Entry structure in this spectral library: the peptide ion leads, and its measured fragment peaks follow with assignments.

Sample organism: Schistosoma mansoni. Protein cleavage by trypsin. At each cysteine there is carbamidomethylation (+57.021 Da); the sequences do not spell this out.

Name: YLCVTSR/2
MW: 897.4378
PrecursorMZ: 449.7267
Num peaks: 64
65.372 1
72.072 1
72.081 13 imm(V)
79.859 1
80.693 1
80.695 2
80.699 2
80.704 1
84.045 4
84.081 16
86.097 60 imm(L/I)
87.056 3
88.040 1
91.055 2
101.071 2
104.053 2
110.072 5
112.087 1 imm(R-NH3)
120.081 68
129.102 11
130.086 4
131.118 2
133.043 10 imm(C(cam))
136.076 88 imm(Y)
139.124 13
143.118 10
147.113 10
157.134 4
158.092 2 y(1)-NH3
169.097 1
171.113 1
175.119 9 y(1)
177.102 2
186.124 2
189.087 1 int(TS)
201.123 2 int(VT)
204.134 10
232.112 6 int(CV-CO)
245.125 2 y(2)-NH3
249.160 50 a(2)
260.107 4 int(CV)
262.151 3 y(2)
274.122 2 int(LC)
277.156 3 b(2)
310.312 1
317.219 4
346.173 7 y(3)-NH3
361.156 2 int(CVT)
363.198 14 y(3)
437.183 2 b(3)
462.268 24 y(4)
495.553 1
561.293 2
578.182 2
578.272 2
604.289 2 y(5)-H2O
605.270 2 y(5)-NH3
610.279 1
622.298 100 y(5)
636.043 1
685.350 2
735.383 13 y(6)
744.681 2
855.436 2
Estimated probability: 99%

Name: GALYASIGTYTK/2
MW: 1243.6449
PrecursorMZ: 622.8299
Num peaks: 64
86.095 100 imm(L/I)
91.055 5
98.060 5
101.071 8 a(2)
102.055 5
110.072 18
120.081 11
129.066 5 b(2)
129.102 20 y(1)-H2O
130.086 5 y(1)-NH3
131.118 5
136.076 99 imm(Y)
143.118 26
147.113 12 y(1)
159.113 5
173.129 16 int(SI-CO)
175.119 12
181.097 3
190.053 5
197.129 7
198.430 8
201.123 4 int(SI)
207.113 4
226.082 5
226.155 25
242.150 19 b(3)
244.092 9
248.161 9 y(2)
263.139 19
274.158 18
277.155 15 int(LY)
302.153 8
304.129 5
331.220 3
346.177 3
381.212 5
411.224 8 y(3)
497.311 58
569.293 19 y(5)
602.324 3
603.330 5
609.311 25
669.362 3
682.377 10 y(6)
722.392 3
751.400 3 y(7)-H2O
769.409 45 y(7)
774.427 3
784.409 7
822.435 6 y(8)-H2O
828.421 20
829.423 46
840.445 42 y(8)
871.442 60
883.496 10
885.458 28
889.450 6
941.507 4
942.508 13
969.417 8
984.524 8
1003.511 26 y(9)
1073.546 3
1106.507 3
Estimated probability: 99%

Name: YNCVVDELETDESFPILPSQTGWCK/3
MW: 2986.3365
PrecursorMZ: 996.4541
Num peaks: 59
211.142 23
217.082 7 int(TD)
222.106 1
228.134 2
241.618 2
243.134 2 int(EL)
245.076 4 int(DE)
278.113 3 b(2)
289.134 1 y(2)-H2O
295.140 2 int(PSQ-H2O)
303.503 1
307.143 4 y(2)
313.150 2 int(PSQ)
314.099 2
324.228 7 int(PIL)
343.161 8
347.135 4
353.292 1
396.101 1
415.144 2
428.189 2
429.179 3
438.144 8 b(3)
446.203 4
482.221 3 y(8)++
487.200 3 int(DELE)
493.223 3 y(3)
537.213 3 b(4)
538.763 2 y(9)++
550.245 2 y(4)
588.250 2
603.097 2
616.295 2
636.280 4 b(5)
651.289 7 y(5)
654.112 2
656.418 2
657.294 2 int(PSQTGW)
756.342 2
763.632 2
849.363 2 y(7)-NH3
866.383 3 y(7)
880.350 2 b(7)
881.341 2
922.448 19
945.421 4 y(8)-H2O
963.435 100 y(8)
993.443 4 b(8)
1035.528 4
1076.519 22 y(9)
1081.960 2
1122.470 2 b(9)
1189.596 6 y(10)
1286.653 54 y(11)
1424.719 2
1433.731 3 y(12)
1520.747 3 y(13)
2405.963 3
2922.434 3
Estimated probability: 99%

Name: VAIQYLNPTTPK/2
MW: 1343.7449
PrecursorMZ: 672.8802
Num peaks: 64
101.071 42 imm(Q)
102.055 14
110.072 52
115.087 8
120.081 57
127.087 5
129.066 8
129.102 70 y(1)-H2O
130.086 22 y(1)-NH3
131.118 10
136.076 51 imm(Y)
143.118 37 a(2)
147.113 33 y(1)
155.082 10
155.118 5
157.134 17 int(AI-CO)
170.618 5
171.113 48 b(2)
173.129 18
175.119 17
183.149 20
185.129 6 int(AI)
199.556 7
199.568 7
201.123 7
225.124 7
226.155 6 y(2)-H2O
228.135 7 int(LN)
233.129 5
239.176 5
242.150 41 int(IQ)
244.165 46 y(2)
264.135 11 int(QY-CO)
282.146 16
284.197 14 b(3)
292.129 6 int(QY)
341.219 5
345.214 12 y(3)
378.180 6
388.187 5
391.199 6 int(YLN)
399.422 5
399.461 18
399.489 10
412.188 5
459.262 7
502.228 7
513.340 5
520.312 5
543.313 59 y(5)
593.237 6
610.262 5
629.271 9
657.358 32 y(6)
708.351 6
759.327 10
770.443 31 y(7)
933.505 100 y(8)
1044.532 33 y(9)-NH3
1046.509 12
1061.564 35 y(9)
1159.586 13
1213.628 8
1354.392 10
Estimated probability: 99%